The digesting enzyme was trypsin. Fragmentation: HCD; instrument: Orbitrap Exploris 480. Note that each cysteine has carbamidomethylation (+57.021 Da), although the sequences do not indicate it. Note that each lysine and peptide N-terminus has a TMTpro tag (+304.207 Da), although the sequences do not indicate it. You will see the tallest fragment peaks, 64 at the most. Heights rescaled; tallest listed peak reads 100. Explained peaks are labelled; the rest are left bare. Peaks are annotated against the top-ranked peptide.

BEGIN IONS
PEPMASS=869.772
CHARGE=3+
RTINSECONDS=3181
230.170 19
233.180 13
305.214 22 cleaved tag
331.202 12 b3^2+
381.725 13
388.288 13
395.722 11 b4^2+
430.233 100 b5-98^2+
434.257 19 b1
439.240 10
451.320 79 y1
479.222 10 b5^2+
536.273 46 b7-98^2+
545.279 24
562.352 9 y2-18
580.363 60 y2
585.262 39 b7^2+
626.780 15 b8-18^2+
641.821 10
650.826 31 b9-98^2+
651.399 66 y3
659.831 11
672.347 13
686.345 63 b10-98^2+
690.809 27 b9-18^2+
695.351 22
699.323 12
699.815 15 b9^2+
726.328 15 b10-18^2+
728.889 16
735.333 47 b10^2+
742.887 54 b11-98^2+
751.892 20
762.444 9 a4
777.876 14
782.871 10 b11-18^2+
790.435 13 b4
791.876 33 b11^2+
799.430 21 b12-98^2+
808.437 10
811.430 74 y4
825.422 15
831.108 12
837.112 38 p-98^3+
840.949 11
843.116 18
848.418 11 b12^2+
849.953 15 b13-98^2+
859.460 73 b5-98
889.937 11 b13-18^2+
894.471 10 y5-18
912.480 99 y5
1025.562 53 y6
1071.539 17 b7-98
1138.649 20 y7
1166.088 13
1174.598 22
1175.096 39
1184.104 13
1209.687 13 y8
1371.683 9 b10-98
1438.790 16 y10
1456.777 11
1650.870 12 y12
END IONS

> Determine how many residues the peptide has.
The peptide has 17 residues.

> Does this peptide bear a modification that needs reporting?
Yes. To report: phosphorylation on S5.

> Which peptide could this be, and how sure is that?
EARES(ph)PDTQALLTCAEK, 99%

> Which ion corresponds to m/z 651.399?
Identity of m/z 651.399: y3 - the last 3 residues (AEK), charge 1+.